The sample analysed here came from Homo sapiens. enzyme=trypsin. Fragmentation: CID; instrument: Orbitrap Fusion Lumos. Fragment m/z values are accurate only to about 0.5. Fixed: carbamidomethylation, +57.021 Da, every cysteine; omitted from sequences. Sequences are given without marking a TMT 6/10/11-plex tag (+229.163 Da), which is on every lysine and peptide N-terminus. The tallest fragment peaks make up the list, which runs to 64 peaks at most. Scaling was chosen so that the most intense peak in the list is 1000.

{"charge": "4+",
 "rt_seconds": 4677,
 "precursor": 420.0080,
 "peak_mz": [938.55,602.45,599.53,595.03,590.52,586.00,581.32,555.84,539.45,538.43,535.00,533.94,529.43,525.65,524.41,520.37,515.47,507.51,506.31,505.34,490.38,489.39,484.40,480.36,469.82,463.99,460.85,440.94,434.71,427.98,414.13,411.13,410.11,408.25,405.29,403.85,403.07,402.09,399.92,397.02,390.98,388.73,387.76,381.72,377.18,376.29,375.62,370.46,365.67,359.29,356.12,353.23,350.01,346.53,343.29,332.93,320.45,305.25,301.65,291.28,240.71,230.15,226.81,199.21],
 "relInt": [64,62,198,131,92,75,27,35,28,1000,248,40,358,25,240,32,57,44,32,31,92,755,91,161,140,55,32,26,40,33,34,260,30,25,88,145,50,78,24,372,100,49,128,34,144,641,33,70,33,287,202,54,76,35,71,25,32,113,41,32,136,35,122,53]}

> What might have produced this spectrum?
LHETLDHLIK 99%

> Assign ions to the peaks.
240.71 → b2++
305.25 → b3++
343.29 → b1
356.12 → b4++
359.29 → y1-NH3 or b7+++
376.29 → y1
377.18 → y1 13C
397.02 → b8+++
427.98 → y5++
469.82 → b6++
480.36 → b2
484.40 → y6++
489.39 → y2
490.38 → y2 13C
529.43 → b7-H2O++
535.00 → y7++
538.43 → b7++
581.32 → a3
590.52 → y8-H2O++
595.03 → b8++
599.53 → y8++
602.45 → y3
938.55 → b6

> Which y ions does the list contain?
y1, y2, y3, y5, y6, y7 and y8.